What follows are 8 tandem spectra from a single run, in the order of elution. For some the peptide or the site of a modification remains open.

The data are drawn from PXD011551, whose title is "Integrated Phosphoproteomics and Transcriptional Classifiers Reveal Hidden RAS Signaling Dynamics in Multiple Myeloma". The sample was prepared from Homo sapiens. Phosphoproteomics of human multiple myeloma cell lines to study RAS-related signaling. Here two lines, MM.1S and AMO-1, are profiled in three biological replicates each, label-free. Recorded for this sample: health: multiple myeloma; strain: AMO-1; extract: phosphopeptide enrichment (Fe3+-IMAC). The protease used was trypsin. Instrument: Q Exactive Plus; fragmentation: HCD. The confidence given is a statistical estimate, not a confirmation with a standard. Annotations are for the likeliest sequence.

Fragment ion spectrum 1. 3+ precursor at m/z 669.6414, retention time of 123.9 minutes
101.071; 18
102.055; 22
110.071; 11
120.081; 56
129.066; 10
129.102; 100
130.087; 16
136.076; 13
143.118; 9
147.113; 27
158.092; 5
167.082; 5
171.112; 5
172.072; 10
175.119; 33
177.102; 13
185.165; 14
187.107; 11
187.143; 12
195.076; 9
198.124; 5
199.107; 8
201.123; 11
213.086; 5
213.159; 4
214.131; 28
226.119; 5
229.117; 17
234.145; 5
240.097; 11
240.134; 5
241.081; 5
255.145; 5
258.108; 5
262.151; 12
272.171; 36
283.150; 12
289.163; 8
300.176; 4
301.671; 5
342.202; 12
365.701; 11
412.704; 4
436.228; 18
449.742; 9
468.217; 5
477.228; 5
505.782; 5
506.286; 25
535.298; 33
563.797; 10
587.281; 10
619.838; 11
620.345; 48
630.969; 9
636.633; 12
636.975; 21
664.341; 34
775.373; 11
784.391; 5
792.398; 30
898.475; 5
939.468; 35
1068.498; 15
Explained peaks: 175.119 [y1 +R], 289.163 [y2 +N], 436.228 [y3 +F], 535.298 [y4 +V], 664.341 [y5 +E], 792.398 [y6 +Q], 939.468 [y7 +F], 214.131 [b2 +RG], 158.092 [y1-NH3], 775.373 [y6-NH3], 283.150 [b3-H3PO4], 636.975 [precursor-H3PO4 3+], 101.071 [imm. Q], 102.055 [imm. E], 120.081 [imm. F]
Sequences that fit:
1. RGS(+79.97)KSSQQEFQEVFNR - 0.60
2. RGSKS(+79.97)SQQEFQEVFNR - 0.25
3. RGSKSS(+79.97)QQEFQEVFNR - 0.15

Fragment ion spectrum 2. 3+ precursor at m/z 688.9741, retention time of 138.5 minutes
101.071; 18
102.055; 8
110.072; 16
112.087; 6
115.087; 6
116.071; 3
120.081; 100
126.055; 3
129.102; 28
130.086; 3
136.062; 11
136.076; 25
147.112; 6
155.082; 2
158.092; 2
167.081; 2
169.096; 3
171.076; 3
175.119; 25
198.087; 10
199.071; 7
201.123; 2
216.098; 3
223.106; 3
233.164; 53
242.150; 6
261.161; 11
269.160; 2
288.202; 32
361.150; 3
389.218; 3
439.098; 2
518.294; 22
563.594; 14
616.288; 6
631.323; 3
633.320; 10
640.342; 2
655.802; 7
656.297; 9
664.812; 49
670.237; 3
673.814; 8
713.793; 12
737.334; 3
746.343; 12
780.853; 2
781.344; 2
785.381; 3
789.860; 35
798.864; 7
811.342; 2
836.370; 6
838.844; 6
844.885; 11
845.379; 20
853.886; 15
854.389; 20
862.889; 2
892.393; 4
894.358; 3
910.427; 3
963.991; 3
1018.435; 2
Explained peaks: 175.119 [y1 +R], 288.202 [y2 +L], 518.294 [y4 +TE], 633.320 [y5 +D], 892.393 [y8 +GSD], 713.793 [y13 2+], 838.844 [y15 2+ +SY], 261.161 [b2 +FL], 389.218 [b3 +Q], 158.092 [y1-NH3], 616.288 [y5-NH3], 1018.435 [y10-H3PO4], 664.812 [y13-H3PO4 2+], 746.343 [y14-H3PO4 2+], 789.860 [y15-H3PO4 2+], 853.886 [y16-H3PO4 2+], 894.358 [y16-NH3 2+], 910.427 [y17-H3PO4 2+], 233.164 [a2], 155.082 [int(PG)], 198.087 [int(QS-H2O)], 216.098 [int(QS)], 242.150 [int(LQ)], 101.071 [imm. Q], 102.055 [imm. E], 112.087 [imm. R-NH3], 120.081 [imm. F], 136.076 [imm. Y], 854.389 [y16-H3PO4 2+ iso1]
Sequences that fit:
1. FLQSYPGRGS(+79.97)GSDDTELR - 0.80
2. FLQSYPGRGSGS(+79.97)DDTELR - 0.20

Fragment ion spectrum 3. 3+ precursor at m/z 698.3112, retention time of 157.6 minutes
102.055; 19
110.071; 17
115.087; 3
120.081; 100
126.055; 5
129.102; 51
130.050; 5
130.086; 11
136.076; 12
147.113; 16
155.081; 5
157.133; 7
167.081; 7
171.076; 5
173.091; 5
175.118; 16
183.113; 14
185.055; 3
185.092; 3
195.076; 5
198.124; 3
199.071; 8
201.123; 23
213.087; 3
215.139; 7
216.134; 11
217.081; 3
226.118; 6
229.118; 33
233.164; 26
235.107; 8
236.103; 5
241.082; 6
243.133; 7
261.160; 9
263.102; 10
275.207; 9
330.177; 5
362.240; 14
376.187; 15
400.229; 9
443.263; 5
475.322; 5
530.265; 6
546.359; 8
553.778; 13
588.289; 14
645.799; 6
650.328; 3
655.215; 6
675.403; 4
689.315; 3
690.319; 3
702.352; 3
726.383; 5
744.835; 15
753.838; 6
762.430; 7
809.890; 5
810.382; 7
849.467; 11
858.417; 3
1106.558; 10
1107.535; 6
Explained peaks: 147.113 [y1 +K], 275.207 [y2 +K], 362.240 [y3 +S], 475.322 [y4 +L], 546.359 [y5 +A], 675.403 [y6 +E], 762.430 [y7 +S], 849.467 [y8 +S], 1106.558 [y10 +PC(+57.02)], 553.778 [y10 2+], 229.118 [b2 +LD], 376.187 [b3 +F], 129.102 [y1-H2O], 130.086 [y1-NH3], 588.289 [y11-H3PO4 2+], 645.799 [y12-H3PO4 2+], 689.315 [y13-H3PO4 2+], 753.838 [y14-H3PO4 2+], 810.382 [y15-H3PO4 2+], 201.123 [a2], 198.124 [int(SK-H2O)], 199.071 [int(ES-H2O)], 215.139 [int(IE-CO)], 216.134 [int(SK)], 217.081 [int(ES)], 233.164 [int(FI-CO)], 235.107 [int(DF-CO)], 243.133 [int(IE)], 261.160 [int(FI)], 263.102 [int(DF)], 102.055 [imm. E], 120.081 [imm. F]
Sequences that fit:
1. LDFIESDS(+79.97)PC(+57.02)SSEALSKK - 0.99
PTMs: phosphorylation on S8 and carbamidomethylation on C10 | Calculated mass: 2091.9072 Da | Order not shown by the fragments: L1-D2, I4-S8, P9-C10

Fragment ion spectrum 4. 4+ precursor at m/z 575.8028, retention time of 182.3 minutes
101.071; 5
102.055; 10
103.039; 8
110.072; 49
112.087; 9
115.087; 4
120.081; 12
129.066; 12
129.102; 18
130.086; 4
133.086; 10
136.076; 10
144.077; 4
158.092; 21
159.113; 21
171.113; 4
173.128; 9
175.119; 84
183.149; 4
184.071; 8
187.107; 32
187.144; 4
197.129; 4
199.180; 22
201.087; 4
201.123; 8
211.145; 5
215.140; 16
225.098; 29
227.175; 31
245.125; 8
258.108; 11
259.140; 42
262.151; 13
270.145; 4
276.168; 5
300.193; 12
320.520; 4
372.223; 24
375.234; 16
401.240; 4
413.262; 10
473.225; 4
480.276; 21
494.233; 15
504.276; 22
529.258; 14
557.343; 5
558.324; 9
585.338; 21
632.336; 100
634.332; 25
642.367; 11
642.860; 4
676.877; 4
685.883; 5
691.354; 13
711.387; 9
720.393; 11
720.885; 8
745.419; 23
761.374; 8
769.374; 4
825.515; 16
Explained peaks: 175.119 [y1 +R], 262.151 [y2 +S], 375.234 [y3 +L], 504.276 [y4 +E], 632.336 [y6 +GA], 745.419 [y7 +L], 225.098 [b2 +HS], 529.258 [b9 2+], 634.332 [b11 2+ +PL], 691.354 [b12 2+ +N], 158.092 [y1-NH3], 245.125 [y2-NH3], 494.233 [b5-H3PO4], 480.276 [b9-H3PO4 2+], 585.338 [b11-H3PO4 2+], 642.367 [b12-H3PO4 2+], 685.883 [b13-H3PO4 2+], 769.374 [b14-H2O 2+], 101.071 [int(GA-CO)], 129.066 [int(GA)], 171.113 [int(LG)], 173.128 [int(SI-CO)], 183.149 [int(LP-CO)], 197.129 [int(PV)], 201.087 [int(AE)], 201.123 [int(SI)], 211.145 [int(LP)], 258.108 [int(GAE)], 102.055 [imm. E], 110.072 [imm. H], 112.087 [imm. R-NH3]
Sequences that fit:
1. HSSIS(+79.97)PVRLPLNSSLGAELSR - 0.70
2. HSS(+79.97)ISPVRLPLNSSLGAELSR - 0.25

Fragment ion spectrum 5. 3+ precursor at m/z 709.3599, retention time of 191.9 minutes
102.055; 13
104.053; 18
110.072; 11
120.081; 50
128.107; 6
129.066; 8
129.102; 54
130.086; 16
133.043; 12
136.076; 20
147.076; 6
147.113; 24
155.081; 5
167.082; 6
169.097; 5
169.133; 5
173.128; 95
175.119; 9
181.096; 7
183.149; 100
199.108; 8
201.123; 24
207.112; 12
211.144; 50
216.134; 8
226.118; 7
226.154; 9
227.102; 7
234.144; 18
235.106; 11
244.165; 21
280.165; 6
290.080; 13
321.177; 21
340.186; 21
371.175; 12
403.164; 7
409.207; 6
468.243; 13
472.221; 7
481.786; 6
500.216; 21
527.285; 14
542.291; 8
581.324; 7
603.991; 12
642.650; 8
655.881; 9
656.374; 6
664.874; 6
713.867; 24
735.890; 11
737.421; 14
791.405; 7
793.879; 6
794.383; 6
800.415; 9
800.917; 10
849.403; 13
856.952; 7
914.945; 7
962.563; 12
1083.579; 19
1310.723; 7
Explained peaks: 147.113 [y1 +K], 234.144 [y2 +S], 321.177 [y3 +S], 468.243 [y4 +F], 581.324 [y5 +L], 737.421 [y7 +GV], 962.563 [y9 +PK], 481.786 [y9 2+], 713.867 [y13 2+], 793.879 [y14 2+ +C(+57.02)], 914.945 [y16 2+ +LE], 642.650 [y17 3+ +P], 201.123 [b2 +SI], 129.102 [y1-H2O], 130.086 [y1-NH3], 216.134 [y2-H2O], 664.874 [y13-H3PO4 2+], 849.403 [y15-H2O 2+], 280.165 [b3-H2O], 173.128 [a2], 340.186 [int(PLE)], 371.175 [int(C(+57.02)PL)], 403.164 [int(LEC(+57.02))], 500.216 [int(PLEC(+57.02))], 102.055 [imm. E], 120.081 [imm. F], 133.043 [imm. C(cam)], 794.383 [y14 2+ iso1]
Sequences that fit:
1. SIPLEC(+57.02)PLSS(+79.97)PKGVLFSSK - 0.75
2. SIPLEC(+57.02)PLS(+79.97)SPKGVLFSSK - 0.20

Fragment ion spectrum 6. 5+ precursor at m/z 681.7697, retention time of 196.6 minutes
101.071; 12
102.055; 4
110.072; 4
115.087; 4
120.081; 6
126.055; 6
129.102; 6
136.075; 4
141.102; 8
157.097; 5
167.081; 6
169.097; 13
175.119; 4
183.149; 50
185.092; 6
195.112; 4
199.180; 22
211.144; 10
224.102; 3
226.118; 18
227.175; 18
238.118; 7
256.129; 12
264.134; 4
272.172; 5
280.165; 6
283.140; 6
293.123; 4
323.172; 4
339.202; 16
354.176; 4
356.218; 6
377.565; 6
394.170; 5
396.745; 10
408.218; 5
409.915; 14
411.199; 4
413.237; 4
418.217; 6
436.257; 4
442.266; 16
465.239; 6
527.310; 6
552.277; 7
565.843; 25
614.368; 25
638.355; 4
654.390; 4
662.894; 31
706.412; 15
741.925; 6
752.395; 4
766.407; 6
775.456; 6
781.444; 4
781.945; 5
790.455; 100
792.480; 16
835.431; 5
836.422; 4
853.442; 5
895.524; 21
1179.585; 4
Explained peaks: 175.119 [y1 +R], 272.172 [y2 +P], 792.480 [y7], 396.745 [y7 2+], 565.843 [y10 2+ +PQI], 377.565 [y10 3+], 614.368 [y11 2+ +P], 409.915 [y11 3+], 662.894 [y12 2+ +P], 442.266 [y12 3+], 706.412 [y13 2+ +S], 741.925 [y14 2+ +A], 790.455 [y15 2+ +P], 527.310 [y15 3+], 895.524 [y17 2+ +PI], 227.175 [b2 +IL], 356.218 [b3 +E], 413.237 [b4 +G], 638.355 [b6 +PQ], 766.407 [b7 +Q], 853.442 [b8 +S], 775.456 [y7-NH3], 781.444 [y15-H2O 2+], 781.945 [y15-NH3 2+], 835.431 [b8-H2O], 836.422 [b8-NH3], 199.180 [a2], 141.102 [int(PA-CO)], 157.097 [int(SP-CO)], 167.081 [int(SP-H2O)], 169.097 [int(PA)], 183.149 [int(PL-CO)], 185.092 [int(SP)], 195.112 [int(PP)], 211.144 [int(PL)], 226.118 [int(PQ)], 238.118 [int(PAS-H2O)], 256.129 [int(PAS)], 283.140 [int(GPQ)], 323.172 [int(PPQ)], 339.202 [int(PLQ)], 354.176 [int(PQQ)], 411.199 [int(GPQQ)], 436.257 [int(PLQP)], 101.071 [imm. Q], 102.055 [imm. E]
Sequences that fit:
1. ILEGPQQSLSGS(+79.97)PLQPIPASPPPQIPPGLRPR - 0.75
2. ILEGPQQSLS(+79.97)GSPLQPIPASPPPQIPPGLRPR - 0.20

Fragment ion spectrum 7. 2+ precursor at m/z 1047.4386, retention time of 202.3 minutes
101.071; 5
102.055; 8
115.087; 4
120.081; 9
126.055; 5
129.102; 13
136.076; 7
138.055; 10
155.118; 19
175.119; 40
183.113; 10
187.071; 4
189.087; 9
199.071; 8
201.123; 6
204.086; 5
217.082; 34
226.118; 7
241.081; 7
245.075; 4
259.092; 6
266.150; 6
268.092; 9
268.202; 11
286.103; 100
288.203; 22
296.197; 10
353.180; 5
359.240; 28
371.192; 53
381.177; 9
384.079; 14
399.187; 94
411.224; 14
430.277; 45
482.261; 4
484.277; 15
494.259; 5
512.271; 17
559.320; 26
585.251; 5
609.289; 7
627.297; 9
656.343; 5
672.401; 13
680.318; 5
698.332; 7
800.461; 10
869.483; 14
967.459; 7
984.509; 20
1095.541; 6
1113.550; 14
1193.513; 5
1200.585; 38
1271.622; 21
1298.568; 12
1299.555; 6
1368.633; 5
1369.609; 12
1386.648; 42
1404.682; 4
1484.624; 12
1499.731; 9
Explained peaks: 175.119 [y1 +R], 288.203 [y2 +I], 359.240 [y3 +A], 430.277 [y4 +A], 559.320 [y5 +E], 672.401 [y6 +L], 800.461 [y7 +Q], 967.459 [y8 +S(+79.97)], 1298.568 [y11 +SED], 1369.609 [y12 +A], 1484.624 [y13 +D], 217.082 [b2 +SE], 384.079 [b3 +S(+79.97)], 869.483 [y8-H3PO4], 984.509 [y9-H3PO4], 1113.550 [y10-H3PO4], 1193.513 [y10-H2O], 1200.585 [y11-H3PO4], 1271.622 [y12-H3PO4], 1386.648 [y13-H3PO4], 1499.731 [y14-H3PO4], 199.071 [b2-H2O], 286.103 [b3-H3PO4], 399.187 [b4-H3PO4], 512.271 [b5-H3PO4], 627.297 [b6-H3PO4], 698.332 [b7-H3PO4], 189.087 [a2], 187.071 [int(DA)], 245.075 [int(ED)], 353.180 [int(QLE-H2O)], 371.192 [int(QLE)], 101.071 [imm. Q], 102.055 [imm. E]
Sequences that fit:
1. SES(+79.97)LIDASEDS(+79.97)QLEAAIR - 0.98
PTMs: phosphorylation on S3 and phosphorylation on S11 | Calculated mass: 2092.8603 Da | Order not shown by the fragments: S1-E2, S8-D10

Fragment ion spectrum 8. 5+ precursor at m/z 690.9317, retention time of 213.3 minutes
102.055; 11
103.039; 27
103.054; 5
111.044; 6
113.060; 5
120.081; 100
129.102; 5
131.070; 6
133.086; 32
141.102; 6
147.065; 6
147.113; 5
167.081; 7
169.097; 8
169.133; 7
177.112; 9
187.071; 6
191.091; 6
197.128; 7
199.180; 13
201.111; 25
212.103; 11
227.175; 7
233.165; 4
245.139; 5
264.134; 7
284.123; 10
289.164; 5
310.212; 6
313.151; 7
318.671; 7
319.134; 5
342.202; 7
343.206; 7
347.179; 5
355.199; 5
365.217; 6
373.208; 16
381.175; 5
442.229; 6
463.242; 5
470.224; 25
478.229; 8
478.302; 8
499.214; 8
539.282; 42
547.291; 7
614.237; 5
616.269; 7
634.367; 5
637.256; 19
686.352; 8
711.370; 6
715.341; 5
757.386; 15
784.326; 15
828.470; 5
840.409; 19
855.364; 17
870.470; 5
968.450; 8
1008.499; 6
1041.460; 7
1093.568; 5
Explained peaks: 147.113 [y1 +K], 373.208 [y3 +PE], 637.256 [y5 +PS(+79.97)], 319.134 [y5 2+], 784.326 [y6 +F], 855.364 [y7 +A], 968.450 [y8 +L], 227.175 [b2 +IL], 342.202 [b3 +D], 711.370 [b7], 840.409 [b8 +E], 1008.499 [b10 +PA], 129.102 [y1-H2O], 355.199 [y3-H2O], 442.229 [y4-H3PO4], 539.282 [y5-H3PO4], 686.352 [y6-H3PO4], 757.386 [y7-H3PO4], 870.470 [y8-H3PO4], 199.180 [a2], 141.102 [int(PA-CO)], 169.097 [int(PA)], 169.133 [int(PV-CO)], 187.071 [int(GE)], 197.128 [int(PV)], 212.103 [int(PN)], 284.123 [int(GEP)], 310.212 [int(PVL)], 313.151 [int(PNT)], 365.217 [int(PAPV)], 381.175 [int(PPAD)], 470.224 [int(PADVS)], 478.229 [int(PPPAD)], 478.302 [int(PAPVL)], 499.214 [int(PNTGE)], 102.055 [imm. E], 120.081 [imm. F]
Sequences that fit:
1. ILDPNTGEPAPVLSS(+79.97)PPPADVSTFLAFPS(+79.97)PEK - 0.45
2. ILDPNTGEPAPVLSSPPPADVS(+79.97)TFLAFPS(+79.97)PEK - 0.20
3. ILDPNTGEPAPVLS(+79.97)SPPPADVSTFLAFPS(+79.97)PEK - 0.10
4. ILDPNTGEPAPVLSSPPPADVST(+79.97)FLAFPS(+79.97)PEK - 0.10